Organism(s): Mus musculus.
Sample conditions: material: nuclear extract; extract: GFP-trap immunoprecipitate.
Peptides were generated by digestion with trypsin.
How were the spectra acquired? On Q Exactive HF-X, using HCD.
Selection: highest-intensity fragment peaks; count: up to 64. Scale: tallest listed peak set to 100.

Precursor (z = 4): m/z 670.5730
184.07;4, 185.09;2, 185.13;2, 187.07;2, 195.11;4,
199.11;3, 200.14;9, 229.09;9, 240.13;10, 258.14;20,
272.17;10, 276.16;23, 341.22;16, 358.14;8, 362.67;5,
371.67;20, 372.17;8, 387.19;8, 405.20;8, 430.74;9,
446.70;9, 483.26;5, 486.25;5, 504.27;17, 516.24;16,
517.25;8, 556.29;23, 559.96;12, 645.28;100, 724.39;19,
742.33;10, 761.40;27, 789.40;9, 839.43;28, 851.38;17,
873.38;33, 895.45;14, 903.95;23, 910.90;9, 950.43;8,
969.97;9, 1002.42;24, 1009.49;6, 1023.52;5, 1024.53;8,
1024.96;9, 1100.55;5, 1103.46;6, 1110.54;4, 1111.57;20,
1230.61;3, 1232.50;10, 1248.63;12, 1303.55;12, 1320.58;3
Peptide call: ERTEEPMETEAKGTTEVEKVEEK
How sure: firm, 98%
Modifications: none
Precursor error: +1.4 ppm
Bonds covered: 14 of 22
From protein: Chromodomain-helicase-DNA-binding protein 4 (Chd4, Q6PDQ2)
Location: 1628-1650
Organism: Mus musculus
Precursor neutral mass: 2678.263 Da
Order not fixed by the main ion series: E1-E4, G13-E16, E18-K19, E22-K23
Identified fragments:
mz,ion
200.14,internal AK
258.14,y2-H2O
276.16,y2
358.14,internal EPM
362.67,b6-H2O^2
371.67,b6^2
405.20,y3
430.74,y7^2
483.26,y13^3
504.27,y4
516.24,b4
559.96,y15^3
645.28,b5
724.39,y13^2
742.33,b6
761.40,y6
839.43,y15^2
873.38,b7
903.95,y16^2
1002.42,b8
1009.49,y18-NH3^2
1103.46,b9
1248.63,y11
1303.55,b11